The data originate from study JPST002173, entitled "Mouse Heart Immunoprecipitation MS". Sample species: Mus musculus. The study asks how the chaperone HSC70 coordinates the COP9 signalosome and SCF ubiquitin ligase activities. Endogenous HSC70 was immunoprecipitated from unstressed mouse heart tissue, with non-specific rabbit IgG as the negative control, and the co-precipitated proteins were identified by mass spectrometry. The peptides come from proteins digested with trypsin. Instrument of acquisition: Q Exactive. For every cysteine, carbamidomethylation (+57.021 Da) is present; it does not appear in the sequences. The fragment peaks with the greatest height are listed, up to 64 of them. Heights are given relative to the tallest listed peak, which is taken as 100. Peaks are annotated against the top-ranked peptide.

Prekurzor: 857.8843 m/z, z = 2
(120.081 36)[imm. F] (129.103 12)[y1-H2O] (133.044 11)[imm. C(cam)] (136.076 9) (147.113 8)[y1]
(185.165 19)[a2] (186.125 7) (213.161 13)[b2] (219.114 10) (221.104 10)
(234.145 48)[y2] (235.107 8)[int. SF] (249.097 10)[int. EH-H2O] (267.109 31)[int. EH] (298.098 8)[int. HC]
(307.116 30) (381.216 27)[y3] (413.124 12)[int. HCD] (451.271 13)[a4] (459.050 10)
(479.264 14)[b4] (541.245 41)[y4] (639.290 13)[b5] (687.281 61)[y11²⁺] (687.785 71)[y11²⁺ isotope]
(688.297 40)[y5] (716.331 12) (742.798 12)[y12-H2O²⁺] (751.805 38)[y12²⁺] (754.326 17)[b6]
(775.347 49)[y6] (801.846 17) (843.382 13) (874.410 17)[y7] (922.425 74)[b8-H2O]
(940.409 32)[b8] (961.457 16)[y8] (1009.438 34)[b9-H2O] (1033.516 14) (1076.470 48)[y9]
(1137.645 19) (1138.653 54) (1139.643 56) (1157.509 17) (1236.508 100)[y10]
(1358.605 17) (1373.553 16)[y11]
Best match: LVEHCDSVSFCFSK
How sure: confident, 99%
Formula: C74H111N19O24S2; Monoisotopic mass: 1713.7491 Da; Share of listed intensity explained: 76%; Bonds covered: 12 of 13; From protein: L-threonine aldolase (Tha1, Q6XPS7); Position in protein: 229-242; Species: Mus musculus; Measured neutral mass: 1713.754 Da; Residues the ladder does not order: L1-V2